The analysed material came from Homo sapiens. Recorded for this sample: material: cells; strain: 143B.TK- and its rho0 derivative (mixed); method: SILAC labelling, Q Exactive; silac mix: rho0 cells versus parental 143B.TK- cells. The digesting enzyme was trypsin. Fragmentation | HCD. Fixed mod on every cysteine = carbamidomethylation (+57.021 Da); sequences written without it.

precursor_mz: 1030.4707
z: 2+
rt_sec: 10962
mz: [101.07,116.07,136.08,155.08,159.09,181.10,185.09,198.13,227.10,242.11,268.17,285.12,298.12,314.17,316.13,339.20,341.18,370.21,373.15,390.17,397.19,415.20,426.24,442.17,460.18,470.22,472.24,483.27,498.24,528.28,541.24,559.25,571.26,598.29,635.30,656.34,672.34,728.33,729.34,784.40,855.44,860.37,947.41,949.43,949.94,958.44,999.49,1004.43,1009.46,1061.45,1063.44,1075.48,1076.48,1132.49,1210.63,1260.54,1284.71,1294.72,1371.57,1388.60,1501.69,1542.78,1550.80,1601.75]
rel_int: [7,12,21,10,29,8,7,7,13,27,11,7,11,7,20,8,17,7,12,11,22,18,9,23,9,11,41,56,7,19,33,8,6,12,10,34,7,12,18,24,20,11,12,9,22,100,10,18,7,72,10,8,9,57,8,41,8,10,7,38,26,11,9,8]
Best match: (+43.01)-TPMSVLQQAGGSMMDGPGPR, probability 0.99
PTMs: carbamylation on the N-terminus | Error: -0.8 ppm | Matched intensity: 66% | Cleavages seen: 16 of 19 | Protein match: Serine/arginine repetitive matrix protein 2 (SRRM2, Q9UQ35) | Protein positions: 2144-2163 | Observed mass: 2058.927 Da
Matched peaks: 101.07: imm Q; 155.08: GP internal; 242.11: b_2; 298.12: PMS-H2O internal; 316.13: PMS internal; 370.21: LQQ internal; 373.15: b_3; 415.20: PMSV internal; 426.24: y_4; 442.17: b_4-H2O; 460.18: b_4; 483.27: y_5; 528.28: PMSVL internal; 541.24: b_5-H2O; 559.25: b_5; 598.29: y_6; 656.34: PMSVLQ internal; 672.34: b_6; 729.34: y_7; 860.37: y_8; 947.41: y_9; 949.43: y_19-H2O++; 949.94: y_19-NH3++; 958.44: y_19++; 999.49: b_9; 1004.43: y_10; 1061.45: y_11; 1132.49: y_12; 1260.54: y_13; 1371.57: y_14-NH3; 1388.60: y_14; 1501.69: y_15